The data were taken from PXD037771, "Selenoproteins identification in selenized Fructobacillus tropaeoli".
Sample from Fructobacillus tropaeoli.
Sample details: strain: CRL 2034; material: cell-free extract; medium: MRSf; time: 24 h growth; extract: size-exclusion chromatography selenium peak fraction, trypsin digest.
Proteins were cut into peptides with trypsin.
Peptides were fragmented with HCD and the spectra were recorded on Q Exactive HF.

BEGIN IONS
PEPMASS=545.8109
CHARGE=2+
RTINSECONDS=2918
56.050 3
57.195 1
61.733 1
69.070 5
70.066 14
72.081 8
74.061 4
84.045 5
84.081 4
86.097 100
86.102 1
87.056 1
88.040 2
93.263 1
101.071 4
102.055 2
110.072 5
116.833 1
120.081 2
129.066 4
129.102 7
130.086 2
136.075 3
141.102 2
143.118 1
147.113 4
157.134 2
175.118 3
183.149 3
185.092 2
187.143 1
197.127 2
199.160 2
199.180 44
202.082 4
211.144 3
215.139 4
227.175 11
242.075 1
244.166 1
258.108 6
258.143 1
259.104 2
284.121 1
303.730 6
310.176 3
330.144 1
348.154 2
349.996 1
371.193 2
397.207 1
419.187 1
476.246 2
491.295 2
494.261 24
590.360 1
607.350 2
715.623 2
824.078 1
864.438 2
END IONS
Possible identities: {"IIAGEIPSYK": "99%"}
Monoisotopic mass: 1089.6070 Da
Matched intensity: 76%
Cleavages seen: 6 of 9
Protein match: Cell-cycle regulation histidine triad protein (FTRO_0021340, A0A3F3GY00)
Protein's organism: Fructobacillus tropaeoli
Measured neutral mass: 1089.607 Da
Order not shown by the fragments: A3-E5
Peak annotations: y1 = 147.113, y2 = 310.176, y3 = 397.207, y4 = 494.261, y5 = 607.350, y8 = 864.438, b2 = 227.175, y1-H2O = 129.102, y1-NH3 = 130.086, y4-H2O = 476.246, a2 = 199.180, int AG-CO = 101.071, int AG = 129.066, int IP-CO = 183.149, int PS = 185.092, int IP = 211.144, int AGE = 258.108, int PSY-H2O = 330.144, int PSY = 348.154, int IAGE = 371.193, imm(P) = 70.066, imm(E-H2O) = 84.045, imm(K-NH3) = 84.081, imm(L/I) = 86.097, imm(E) = 102.055, imm(Y) = 136.075